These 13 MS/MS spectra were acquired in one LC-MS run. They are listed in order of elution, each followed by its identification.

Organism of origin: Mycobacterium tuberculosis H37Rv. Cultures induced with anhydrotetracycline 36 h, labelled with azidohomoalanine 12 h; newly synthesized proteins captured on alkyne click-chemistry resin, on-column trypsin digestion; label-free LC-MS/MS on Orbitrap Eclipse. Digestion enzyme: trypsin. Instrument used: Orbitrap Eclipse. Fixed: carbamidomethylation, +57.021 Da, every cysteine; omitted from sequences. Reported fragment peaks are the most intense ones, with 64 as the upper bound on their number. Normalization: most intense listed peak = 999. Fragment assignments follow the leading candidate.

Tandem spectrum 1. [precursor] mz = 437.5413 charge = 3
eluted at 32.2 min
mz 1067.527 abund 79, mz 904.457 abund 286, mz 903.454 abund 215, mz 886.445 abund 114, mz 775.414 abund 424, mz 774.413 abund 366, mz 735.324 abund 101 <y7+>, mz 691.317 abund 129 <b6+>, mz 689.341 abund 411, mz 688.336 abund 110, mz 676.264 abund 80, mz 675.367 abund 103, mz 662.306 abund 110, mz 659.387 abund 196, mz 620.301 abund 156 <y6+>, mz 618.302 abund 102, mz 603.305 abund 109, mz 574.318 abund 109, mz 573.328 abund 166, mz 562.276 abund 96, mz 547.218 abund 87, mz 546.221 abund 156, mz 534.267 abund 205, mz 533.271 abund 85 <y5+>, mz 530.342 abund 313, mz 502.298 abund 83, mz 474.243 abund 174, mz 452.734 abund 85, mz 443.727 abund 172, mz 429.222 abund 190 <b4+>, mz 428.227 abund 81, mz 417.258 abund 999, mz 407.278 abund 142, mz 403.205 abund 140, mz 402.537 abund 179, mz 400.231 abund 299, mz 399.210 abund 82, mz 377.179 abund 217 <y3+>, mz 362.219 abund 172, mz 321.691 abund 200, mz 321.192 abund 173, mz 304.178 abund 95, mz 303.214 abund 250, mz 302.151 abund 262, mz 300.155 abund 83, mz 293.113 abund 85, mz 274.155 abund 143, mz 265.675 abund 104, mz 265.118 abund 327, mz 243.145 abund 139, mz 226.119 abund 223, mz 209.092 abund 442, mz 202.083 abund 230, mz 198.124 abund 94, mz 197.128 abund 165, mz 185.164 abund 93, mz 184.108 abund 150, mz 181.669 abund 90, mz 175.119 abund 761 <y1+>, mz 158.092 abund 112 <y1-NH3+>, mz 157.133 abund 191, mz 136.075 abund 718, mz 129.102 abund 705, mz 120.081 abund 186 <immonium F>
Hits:
1. RGQSFDSGVSDR | high
Mass error: +0.7 ppm; Share of listed intensity explained: 15%; Bonds covered: 6 of 11
Likely co-fragmented peptide: NKYEDEINKR [z=3] - 243.145 b2+, 303.214 y2+, 417.258 y3+, 530.342 y4+, 659.387 y5+, 774.413 y6+, 903.454 y7+

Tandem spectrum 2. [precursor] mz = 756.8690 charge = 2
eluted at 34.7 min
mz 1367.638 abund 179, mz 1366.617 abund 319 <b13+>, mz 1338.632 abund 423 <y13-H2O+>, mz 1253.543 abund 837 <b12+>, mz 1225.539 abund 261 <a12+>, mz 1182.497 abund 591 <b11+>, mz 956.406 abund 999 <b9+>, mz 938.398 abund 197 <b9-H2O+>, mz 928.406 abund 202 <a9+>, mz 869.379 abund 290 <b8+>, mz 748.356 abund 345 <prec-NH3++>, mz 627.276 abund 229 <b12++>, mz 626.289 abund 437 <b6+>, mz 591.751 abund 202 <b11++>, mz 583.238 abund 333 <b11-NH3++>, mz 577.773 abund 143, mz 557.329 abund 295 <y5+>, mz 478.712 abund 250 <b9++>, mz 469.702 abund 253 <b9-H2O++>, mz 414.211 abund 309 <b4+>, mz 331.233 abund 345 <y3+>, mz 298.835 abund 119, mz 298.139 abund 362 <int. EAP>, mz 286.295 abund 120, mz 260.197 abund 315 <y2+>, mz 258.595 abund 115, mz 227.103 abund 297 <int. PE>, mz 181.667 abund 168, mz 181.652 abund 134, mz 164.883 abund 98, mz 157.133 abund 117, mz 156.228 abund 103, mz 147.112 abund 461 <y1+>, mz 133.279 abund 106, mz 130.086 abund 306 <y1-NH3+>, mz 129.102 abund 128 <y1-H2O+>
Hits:
1. RGEAPDENSPEAIK | very high
Mass error: +1.2 ppm; Share of listed intensity explained: 87%; Bonds covered: 7 of 13

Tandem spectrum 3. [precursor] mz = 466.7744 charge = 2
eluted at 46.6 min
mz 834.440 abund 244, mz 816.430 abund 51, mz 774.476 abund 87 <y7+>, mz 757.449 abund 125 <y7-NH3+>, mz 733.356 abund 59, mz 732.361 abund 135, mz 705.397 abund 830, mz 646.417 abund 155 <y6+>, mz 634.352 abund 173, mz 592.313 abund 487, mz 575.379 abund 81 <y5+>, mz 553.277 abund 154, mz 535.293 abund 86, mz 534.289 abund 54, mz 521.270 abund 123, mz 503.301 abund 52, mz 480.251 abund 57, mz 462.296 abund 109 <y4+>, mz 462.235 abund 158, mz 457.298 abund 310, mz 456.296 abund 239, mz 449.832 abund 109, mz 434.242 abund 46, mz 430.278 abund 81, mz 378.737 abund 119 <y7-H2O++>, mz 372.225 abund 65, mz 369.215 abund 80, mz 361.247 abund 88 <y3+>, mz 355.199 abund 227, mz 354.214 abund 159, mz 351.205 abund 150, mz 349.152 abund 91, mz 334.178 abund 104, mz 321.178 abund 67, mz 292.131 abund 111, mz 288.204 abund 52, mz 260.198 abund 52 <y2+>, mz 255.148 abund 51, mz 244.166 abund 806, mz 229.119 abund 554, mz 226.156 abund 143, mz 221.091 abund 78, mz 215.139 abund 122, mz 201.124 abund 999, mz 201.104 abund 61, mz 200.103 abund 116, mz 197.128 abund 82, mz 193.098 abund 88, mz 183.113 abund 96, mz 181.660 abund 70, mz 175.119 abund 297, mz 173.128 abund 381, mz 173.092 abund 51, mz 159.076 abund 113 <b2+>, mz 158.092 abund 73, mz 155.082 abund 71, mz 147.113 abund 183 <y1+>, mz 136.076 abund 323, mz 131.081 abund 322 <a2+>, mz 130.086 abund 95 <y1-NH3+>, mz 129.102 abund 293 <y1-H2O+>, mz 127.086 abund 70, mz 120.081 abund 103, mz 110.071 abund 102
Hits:
1. SAQALTTLK | high
Mass error: +0.4 ppm; Share of listed intensity explained: 16%; Bonds covered: 7 of 8

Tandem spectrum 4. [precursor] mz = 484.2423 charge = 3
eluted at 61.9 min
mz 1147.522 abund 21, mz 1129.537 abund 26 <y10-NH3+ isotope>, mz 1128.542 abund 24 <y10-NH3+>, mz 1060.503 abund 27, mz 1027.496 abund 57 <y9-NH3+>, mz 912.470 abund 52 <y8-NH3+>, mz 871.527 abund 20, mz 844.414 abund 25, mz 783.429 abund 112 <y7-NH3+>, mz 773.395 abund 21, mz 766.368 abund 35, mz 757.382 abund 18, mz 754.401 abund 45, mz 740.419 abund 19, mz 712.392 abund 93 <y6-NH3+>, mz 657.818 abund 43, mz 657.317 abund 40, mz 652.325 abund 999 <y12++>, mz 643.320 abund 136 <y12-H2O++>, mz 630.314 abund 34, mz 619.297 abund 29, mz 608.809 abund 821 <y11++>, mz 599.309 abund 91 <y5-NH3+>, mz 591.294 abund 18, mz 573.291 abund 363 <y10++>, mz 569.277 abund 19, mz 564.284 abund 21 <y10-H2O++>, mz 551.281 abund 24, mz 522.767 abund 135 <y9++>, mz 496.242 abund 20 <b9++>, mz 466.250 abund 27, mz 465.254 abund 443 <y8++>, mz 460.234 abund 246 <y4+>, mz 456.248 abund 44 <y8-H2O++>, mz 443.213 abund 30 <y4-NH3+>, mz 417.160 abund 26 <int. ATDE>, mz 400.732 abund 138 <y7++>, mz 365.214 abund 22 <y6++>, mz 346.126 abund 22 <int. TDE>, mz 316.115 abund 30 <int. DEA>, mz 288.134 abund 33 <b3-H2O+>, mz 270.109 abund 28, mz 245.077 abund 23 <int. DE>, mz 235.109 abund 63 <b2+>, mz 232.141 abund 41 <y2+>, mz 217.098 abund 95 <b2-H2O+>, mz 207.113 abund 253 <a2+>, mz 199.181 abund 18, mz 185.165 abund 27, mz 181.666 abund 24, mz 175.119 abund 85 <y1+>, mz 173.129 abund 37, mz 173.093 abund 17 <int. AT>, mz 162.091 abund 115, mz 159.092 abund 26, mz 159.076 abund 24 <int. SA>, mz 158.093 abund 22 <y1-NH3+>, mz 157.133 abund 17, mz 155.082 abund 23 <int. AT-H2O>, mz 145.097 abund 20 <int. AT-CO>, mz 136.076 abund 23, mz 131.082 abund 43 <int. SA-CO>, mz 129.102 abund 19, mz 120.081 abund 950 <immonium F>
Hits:
1. FSATDEALRPMGR | very high
Mass error: +1.1 ppm; Share of listed intensity explained: 88%; Bonds covered: 10 of 12

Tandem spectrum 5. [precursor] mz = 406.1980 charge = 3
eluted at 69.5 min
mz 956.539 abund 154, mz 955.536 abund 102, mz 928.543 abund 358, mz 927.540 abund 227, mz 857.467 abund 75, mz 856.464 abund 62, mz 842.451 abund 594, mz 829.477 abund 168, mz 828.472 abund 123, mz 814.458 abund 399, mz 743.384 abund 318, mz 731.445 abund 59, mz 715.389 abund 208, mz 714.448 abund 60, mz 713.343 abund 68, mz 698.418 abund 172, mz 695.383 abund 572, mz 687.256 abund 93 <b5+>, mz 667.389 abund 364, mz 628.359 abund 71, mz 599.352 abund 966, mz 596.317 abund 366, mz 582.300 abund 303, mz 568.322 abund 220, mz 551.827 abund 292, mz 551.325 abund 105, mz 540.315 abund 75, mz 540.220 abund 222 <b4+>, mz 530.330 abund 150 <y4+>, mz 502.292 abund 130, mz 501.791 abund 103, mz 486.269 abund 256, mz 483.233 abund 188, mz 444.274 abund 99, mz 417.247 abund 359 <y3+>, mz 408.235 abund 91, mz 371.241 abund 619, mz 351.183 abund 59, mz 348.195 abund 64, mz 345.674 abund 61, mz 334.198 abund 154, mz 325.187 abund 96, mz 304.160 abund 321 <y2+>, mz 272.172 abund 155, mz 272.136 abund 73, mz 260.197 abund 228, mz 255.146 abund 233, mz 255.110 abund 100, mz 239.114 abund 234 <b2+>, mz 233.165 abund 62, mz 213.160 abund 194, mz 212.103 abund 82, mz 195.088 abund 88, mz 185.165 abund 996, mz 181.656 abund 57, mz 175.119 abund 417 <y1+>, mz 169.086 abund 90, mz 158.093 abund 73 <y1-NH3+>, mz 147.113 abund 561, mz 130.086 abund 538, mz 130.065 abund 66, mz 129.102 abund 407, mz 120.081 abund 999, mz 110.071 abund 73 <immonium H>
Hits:
1. THWDM(ox)LLER | high
Mass error: +1.3 ppm; Share of listed intensity explained: 13%; Bonds covered: 6 of 8
Likely co-fragmented peptide: LVLDVPR [z=2] - 213.160 b2+, 272.172 y2+, 371.241 y3+, 486.269 y4+, 599.352 y5+, 698.418 y6+

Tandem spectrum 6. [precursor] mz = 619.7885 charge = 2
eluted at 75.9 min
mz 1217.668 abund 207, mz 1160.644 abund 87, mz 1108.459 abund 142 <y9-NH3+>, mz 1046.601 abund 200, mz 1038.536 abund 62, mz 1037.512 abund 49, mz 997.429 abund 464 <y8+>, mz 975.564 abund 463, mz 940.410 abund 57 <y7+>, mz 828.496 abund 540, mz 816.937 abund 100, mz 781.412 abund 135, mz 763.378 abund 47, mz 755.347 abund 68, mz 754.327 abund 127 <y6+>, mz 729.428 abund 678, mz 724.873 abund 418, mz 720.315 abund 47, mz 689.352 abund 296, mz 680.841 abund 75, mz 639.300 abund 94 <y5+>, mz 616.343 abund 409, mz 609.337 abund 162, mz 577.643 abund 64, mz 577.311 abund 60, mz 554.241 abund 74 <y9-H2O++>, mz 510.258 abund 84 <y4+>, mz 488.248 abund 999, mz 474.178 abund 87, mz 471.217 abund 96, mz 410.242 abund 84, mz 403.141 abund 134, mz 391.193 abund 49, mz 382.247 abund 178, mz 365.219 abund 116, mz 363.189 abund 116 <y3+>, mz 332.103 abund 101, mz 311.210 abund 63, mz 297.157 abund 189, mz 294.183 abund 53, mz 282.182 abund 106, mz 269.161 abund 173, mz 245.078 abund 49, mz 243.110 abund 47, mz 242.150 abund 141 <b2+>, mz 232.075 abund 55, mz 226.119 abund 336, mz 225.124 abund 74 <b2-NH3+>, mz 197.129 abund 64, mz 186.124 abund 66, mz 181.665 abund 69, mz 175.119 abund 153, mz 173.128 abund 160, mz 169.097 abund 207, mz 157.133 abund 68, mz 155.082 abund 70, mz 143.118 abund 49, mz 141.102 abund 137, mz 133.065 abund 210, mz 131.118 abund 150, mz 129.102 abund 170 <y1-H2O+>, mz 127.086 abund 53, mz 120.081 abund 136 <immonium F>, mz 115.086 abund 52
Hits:
1. LQGWDEFTDK | high
Mass error: +0.8 ppm; Share of listed intensity explained: 16%; Bonds covered: 6 of 9
Likely co-fragmented peptide: AGPALACGNAFVLKPSER [z=3] - 175.119 y1+, 226.119 b3+, 297.157 b4+, 391.193 y3+, 410.242 b5+, 488.248 y4+, 616.343 y5+, 729.428 y6+, 828.496 y7+, 975.564 y8+, 1046.601 y9+, 1160.644 y10+, 1217.668 y11+

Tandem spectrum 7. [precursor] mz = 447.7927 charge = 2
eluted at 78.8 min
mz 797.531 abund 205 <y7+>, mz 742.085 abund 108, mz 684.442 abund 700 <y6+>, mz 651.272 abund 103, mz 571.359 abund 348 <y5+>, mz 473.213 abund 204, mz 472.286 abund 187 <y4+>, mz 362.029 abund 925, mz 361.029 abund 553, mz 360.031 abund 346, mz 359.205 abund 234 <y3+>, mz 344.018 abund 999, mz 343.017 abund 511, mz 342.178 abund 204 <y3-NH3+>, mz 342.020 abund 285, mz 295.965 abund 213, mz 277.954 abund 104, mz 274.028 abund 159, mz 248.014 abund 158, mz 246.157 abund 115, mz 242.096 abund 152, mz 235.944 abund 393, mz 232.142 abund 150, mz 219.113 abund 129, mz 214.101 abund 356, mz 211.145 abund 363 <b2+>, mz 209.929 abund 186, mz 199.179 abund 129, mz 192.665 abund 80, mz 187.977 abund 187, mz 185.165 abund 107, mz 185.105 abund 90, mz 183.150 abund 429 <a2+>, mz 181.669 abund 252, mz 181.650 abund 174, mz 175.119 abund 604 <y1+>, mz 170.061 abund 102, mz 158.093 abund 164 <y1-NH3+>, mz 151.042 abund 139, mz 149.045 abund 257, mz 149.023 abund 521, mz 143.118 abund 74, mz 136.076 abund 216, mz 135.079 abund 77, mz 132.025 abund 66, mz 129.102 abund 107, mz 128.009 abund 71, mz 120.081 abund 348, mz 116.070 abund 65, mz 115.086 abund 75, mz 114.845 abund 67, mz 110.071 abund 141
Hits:
1. PLLVIPSR | high
Mass error: +1.1 ppm; Share of listed intensity explained: 27%; Bonds covered: 6 of 7

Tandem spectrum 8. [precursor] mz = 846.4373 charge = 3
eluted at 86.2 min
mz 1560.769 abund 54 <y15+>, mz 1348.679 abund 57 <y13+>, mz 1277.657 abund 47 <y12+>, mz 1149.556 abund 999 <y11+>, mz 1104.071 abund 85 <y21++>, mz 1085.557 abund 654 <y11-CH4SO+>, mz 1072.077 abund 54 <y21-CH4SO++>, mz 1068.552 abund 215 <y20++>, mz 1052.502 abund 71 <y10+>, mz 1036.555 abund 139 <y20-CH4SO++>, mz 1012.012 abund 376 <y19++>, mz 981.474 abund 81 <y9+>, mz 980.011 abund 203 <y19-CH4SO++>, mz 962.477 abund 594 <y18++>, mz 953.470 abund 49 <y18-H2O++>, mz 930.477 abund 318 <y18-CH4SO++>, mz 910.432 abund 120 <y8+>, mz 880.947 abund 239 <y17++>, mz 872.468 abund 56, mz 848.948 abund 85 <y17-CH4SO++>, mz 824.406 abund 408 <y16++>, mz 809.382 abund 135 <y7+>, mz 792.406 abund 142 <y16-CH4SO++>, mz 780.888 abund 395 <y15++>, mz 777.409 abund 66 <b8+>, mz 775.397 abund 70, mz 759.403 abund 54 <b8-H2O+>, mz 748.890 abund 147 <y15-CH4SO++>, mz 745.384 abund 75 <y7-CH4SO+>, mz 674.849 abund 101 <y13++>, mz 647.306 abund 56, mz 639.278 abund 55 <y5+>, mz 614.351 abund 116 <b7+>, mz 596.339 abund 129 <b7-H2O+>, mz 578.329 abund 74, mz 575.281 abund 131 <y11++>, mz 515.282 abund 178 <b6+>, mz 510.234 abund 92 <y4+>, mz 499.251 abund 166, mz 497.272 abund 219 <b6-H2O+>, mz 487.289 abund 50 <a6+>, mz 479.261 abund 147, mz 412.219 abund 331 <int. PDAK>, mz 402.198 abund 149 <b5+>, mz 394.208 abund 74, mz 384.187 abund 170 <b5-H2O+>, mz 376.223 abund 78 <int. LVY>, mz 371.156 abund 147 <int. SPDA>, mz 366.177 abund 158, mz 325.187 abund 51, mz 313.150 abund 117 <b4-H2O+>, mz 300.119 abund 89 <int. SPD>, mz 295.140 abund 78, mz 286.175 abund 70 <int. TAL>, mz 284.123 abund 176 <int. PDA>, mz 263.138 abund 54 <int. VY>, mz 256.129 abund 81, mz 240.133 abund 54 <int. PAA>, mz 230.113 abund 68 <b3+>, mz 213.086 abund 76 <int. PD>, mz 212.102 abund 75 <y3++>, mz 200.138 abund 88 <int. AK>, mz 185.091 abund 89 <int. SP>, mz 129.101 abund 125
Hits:
1. GATTALVYLSPDAKPAATGLESTM(ox)R | very high
Mass error: +2.3 ppm; Share of listed intensity explained: 89%; Bonds covered: 18 of 24

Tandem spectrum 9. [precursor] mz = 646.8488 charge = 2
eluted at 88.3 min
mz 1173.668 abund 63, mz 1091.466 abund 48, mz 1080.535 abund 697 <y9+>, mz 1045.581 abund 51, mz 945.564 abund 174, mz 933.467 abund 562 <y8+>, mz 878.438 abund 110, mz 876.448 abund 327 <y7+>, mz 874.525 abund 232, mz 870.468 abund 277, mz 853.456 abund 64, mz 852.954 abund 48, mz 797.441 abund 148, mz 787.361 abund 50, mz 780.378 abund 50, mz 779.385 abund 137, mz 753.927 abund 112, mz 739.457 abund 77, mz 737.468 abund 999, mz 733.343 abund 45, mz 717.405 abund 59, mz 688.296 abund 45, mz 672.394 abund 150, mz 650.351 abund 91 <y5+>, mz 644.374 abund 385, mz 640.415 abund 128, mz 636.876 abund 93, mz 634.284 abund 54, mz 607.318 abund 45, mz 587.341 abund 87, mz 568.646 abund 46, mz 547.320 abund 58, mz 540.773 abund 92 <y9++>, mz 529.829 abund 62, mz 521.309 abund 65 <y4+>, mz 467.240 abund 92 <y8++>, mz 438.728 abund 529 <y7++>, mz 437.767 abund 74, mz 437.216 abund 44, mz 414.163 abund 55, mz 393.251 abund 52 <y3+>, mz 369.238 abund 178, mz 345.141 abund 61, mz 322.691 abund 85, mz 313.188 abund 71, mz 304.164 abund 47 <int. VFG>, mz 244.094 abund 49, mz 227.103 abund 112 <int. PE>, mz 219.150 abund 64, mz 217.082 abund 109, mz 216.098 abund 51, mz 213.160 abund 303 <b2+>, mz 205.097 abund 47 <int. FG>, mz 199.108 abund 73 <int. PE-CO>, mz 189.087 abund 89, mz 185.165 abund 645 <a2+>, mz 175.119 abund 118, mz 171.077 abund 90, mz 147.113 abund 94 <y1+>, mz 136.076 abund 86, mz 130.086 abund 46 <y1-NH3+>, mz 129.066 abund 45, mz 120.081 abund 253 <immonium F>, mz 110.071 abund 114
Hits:
1. LVFGPEEQFVK | very high
Mass error: +1.4 ppm; Share of listed intensity explained: 44%; Bonds covered: 7 of 10
Likely co-fragmented peptide: TDQSYAVDIAHPPAALLR [z=3] - 175.119 y1+, 217.082 b2+, 345.141 b3+, 640.415 y6+, 737.468 y7+, 874.525 y8+, 945.564 y9+, 1173.668 y11+

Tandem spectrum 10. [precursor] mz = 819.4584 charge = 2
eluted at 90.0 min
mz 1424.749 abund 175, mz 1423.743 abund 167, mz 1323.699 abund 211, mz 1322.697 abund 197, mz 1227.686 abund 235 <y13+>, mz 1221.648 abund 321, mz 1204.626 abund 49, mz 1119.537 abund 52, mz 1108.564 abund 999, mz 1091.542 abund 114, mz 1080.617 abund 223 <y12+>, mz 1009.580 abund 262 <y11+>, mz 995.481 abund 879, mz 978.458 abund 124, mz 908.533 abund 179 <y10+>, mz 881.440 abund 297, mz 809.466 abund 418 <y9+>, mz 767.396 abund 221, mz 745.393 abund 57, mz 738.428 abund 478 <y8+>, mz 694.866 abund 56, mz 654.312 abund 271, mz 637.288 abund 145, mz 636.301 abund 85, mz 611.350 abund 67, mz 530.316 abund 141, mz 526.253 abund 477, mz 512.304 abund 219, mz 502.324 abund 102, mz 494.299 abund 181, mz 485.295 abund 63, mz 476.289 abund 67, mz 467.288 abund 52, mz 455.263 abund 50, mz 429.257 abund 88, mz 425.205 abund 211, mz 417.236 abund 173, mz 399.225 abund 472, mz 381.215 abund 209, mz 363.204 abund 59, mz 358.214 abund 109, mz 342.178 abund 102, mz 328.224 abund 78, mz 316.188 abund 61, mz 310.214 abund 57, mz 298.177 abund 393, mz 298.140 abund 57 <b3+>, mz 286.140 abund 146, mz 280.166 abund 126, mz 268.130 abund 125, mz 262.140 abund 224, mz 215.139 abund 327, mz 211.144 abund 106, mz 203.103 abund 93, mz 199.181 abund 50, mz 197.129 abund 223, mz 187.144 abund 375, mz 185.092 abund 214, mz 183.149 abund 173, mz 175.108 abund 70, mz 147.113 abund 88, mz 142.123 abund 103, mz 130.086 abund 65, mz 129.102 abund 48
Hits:
1. AEPIFATVAPGVAAAPR | high
Mass error: +5.2 ppm; Share of listed intensity explained: 15%; Bonds covered: 7 of 16
Likely co-fragmented peptide: ITTTLLNNLQTYDK [z=2] - 147.113 y1+, 215.139 b2+, 262.140 y2+, 316.188 b3+, 417.236 b4+, 425.205 y3+, 526.253 y4+, 530.316 b5+, 654.312 y5+, 767.396 y6+, 881.440 y7+, 995.481 y8+, 1108.564 y9+, 1221.648 y10+, 1322.697 y11+, 1423.743 y12+

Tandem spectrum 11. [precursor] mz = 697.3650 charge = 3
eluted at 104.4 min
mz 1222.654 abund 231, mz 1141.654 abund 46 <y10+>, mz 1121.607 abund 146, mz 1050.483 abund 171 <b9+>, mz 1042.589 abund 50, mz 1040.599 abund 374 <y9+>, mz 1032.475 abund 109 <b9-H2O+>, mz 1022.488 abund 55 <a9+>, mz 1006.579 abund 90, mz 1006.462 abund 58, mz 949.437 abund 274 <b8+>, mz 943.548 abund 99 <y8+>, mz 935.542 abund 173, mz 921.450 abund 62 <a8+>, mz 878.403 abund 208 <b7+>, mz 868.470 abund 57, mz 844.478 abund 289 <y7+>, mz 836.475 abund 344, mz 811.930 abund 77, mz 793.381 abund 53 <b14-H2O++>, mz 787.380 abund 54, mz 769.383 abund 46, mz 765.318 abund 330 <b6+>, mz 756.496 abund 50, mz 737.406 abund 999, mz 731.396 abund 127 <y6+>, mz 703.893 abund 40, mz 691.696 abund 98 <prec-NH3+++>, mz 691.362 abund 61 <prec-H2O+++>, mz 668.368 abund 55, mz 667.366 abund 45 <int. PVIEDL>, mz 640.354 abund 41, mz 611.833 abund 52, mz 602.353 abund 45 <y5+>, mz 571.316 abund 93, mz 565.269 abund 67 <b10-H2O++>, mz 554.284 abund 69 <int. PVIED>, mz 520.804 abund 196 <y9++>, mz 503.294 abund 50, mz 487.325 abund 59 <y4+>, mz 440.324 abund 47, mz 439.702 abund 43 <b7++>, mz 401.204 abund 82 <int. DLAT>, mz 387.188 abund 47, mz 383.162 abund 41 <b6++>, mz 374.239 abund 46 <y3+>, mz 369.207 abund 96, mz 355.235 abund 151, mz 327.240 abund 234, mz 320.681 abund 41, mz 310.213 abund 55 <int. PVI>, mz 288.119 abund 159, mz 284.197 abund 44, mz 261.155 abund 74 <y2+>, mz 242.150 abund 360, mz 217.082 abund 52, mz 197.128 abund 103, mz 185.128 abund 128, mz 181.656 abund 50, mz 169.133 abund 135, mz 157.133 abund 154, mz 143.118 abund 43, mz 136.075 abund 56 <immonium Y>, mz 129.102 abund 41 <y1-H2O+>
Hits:
1. SRQDYDLATPVIEDLLNK | very high
Mass error: +1.9 ppm; Share of listed intensity explained: 42%; Bonds covered: 11 of 17
Likely co-fragmented peptide: LAGLLSEALTDAVVPHQISR [z=3] - 185.128 b2+, 242.150 b3+, 355.235 b4+, 503.294 y4+, 640.354 y5+, 737.406 y6+, 836.475 y7+, 935.542 y8+, 1006.579 y9+, 1121.607 y10+, 1222.654 y11+

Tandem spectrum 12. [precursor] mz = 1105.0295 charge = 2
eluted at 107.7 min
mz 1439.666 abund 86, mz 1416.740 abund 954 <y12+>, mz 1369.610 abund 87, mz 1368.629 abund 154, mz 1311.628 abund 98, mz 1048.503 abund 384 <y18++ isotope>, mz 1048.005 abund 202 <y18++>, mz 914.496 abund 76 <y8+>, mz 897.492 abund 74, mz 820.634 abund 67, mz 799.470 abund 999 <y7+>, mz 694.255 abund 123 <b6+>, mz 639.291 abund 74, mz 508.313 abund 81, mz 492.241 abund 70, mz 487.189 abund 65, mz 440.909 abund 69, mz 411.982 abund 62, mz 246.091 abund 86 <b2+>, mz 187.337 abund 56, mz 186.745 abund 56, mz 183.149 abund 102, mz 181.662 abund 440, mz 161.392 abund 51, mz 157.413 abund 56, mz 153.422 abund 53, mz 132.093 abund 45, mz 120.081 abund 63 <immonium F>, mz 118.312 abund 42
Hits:
1. NMDEGFVPELYDPEILTAR | high
Mass error: +1.6 ppm; Share of listed intensity explained: 60%; Bonds covered: 6 of 18
Likely co-fragmented peptide: LPPSINFAGPSPYIDFDAMR [z=2] - 508.313 b5+, 639.291 y5+, 1368.629 y12+, 1439.666 y13+

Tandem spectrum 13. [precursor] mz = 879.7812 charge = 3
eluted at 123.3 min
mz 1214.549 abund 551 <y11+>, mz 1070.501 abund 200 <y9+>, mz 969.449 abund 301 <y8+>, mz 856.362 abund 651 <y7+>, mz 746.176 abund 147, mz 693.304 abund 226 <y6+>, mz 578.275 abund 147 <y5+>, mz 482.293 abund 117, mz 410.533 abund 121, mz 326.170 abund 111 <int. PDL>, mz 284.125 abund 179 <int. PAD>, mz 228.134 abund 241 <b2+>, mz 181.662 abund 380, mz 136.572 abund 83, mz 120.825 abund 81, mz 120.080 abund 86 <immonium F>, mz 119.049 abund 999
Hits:
1. VQFTPDLLPADLLGSTIYDMQSGR | high
Mass error: +2.3 ppm; Share of listed intensity explained: 58%; Bonds covered: 7 of 23